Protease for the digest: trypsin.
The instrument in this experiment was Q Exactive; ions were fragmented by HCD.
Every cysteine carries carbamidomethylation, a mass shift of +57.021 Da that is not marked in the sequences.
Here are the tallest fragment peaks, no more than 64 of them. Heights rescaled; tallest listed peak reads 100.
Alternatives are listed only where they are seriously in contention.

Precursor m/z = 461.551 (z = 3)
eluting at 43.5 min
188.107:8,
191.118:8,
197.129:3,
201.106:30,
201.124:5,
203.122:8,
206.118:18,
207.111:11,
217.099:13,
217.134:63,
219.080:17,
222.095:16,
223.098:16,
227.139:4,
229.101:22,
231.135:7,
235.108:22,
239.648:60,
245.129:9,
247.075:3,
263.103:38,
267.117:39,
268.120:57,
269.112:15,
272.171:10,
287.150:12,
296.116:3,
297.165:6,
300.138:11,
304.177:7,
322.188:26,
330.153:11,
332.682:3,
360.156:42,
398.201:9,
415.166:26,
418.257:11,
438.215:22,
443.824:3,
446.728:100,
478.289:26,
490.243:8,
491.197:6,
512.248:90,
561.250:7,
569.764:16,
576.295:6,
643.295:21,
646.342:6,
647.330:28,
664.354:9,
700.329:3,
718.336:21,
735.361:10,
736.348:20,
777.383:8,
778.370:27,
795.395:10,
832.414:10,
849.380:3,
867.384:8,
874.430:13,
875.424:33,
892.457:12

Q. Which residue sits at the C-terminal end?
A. Arginine (R)

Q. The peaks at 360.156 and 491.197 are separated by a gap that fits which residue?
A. The separation is 131.041, consistent with methionine (M) at residue mass 131.040.

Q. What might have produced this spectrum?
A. PFDMPMADFRR (0.99)

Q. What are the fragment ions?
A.
- 446.728: y7++
- 512.248: y8++
- 217.134: a2
- 239.648: y3++
- 360.156: b3
- 263.103: internal-FD
- 875.424: y7-NH3
- 201.106: internal-MP-CO
- 647.330: y5-NH3
- 778.370: y6-NH3
- 415.166: internal-PMAD
- 478.289: y3
- 235.108: internal-FD-CO
- 438.215: y7-NH3++
- 229.101: internal-MP
- 718.336: internal-PMADFR
- 643.295: y10++
- 219.080: internal-DM-CO
- 569.764: y9++
- 874.430: y7-H2O
- 300.138: internal-PMA
- 795.395: y6
- 398.201: y6++
- 245.129: b2
- 664.354: y5
- 490.243: internal-ADFR
- 777.383: y6-H2O
- 231.135: y3-NH3++
- 561.250: y9-NH3++
- 304.177: internal-FR
- 646.342: y5-H2O
- 576.295: y4-NH3
- 491.197: b4
- 297.165: y4++
- 247.075: internal-DM
- 332.682: y5++

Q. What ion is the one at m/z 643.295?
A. That peak, m/z 643.295, is y10++: the last 10 residues (FDMPMADFRR), charge 2+.

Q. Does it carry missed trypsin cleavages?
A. After R10; 1 in total.

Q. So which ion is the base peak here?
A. The ion observed at m/z 446.728 is y7++. It represents the last 7 residues (PMADFRR), charge 2+.